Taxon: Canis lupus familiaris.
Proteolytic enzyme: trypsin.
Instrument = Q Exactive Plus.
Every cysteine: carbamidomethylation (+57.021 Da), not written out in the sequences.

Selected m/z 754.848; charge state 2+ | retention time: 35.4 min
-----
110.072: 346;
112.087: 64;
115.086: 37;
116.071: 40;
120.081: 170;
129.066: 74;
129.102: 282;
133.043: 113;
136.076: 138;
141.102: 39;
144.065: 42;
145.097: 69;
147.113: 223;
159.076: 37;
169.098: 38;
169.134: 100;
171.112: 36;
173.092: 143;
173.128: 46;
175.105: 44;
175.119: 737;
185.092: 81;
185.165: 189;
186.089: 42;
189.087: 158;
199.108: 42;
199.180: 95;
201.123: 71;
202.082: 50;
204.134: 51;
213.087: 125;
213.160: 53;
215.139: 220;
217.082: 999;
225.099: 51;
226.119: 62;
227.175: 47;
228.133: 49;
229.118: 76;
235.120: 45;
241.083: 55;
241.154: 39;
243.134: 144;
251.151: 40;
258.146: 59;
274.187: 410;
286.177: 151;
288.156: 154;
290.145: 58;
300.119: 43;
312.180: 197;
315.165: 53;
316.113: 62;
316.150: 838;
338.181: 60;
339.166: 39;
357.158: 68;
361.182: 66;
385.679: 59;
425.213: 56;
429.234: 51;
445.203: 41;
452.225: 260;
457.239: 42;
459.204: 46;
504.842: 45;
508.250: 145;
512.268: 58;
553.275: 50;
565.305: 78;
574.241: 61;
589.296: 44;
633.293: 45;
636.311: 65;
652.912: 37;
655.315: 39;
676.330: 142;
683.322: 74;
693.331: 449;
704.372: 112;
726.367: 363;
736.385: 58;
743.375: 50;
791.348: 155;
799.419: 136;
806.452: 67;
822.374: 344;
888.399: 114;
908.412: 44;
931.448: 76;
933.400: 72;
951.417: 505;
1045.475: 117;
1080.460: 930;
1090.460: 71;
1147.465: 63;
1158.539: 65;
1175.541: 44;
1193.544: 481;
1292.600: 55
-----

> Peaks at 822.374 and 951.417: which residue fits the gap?
With a residue mass of 129.043, glutamate (E) matches the gap of 129.043.

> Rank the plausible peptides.
TDVIEEEGQFADR (prob. 0.99)

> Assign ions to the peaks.
| m/z | ion |
|---|---|
| 217.082 | b2+ |
| 1080.460 | y9+ |
| 316.150 | b3+ |
| 175.119 | y1+ |
| 951.417 | y8+ |
| 1193.544 | y10+ |
| 693.331 | y6+ |
| 822.374 | y7+ |
| 215.139 | IE-CO internal |
| 185.165 | VI-CO internal |
| 120.081 | imm. F |
| 189.087 | a2+ |
| 288.156 | a3+ |
| 508.250 | y4+ |
| 243.134 | IE internal |
| 933.400 | y8-H2O+ |
| 361.182 | y3+ |
| 636.311 | y5+ |
| 112.087 | imm. R-NH3 |
| 316.113 | EEG internal |
| 290.145 | y2+ |
| 1292.600 | y11+ |
| 213.160 | VI internal |
| 429.234 | b4+ |
| 1175.541 | y10-H2O+ |
| 186.089 | GQ internal |

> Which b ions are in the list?
b2, b3 and b4.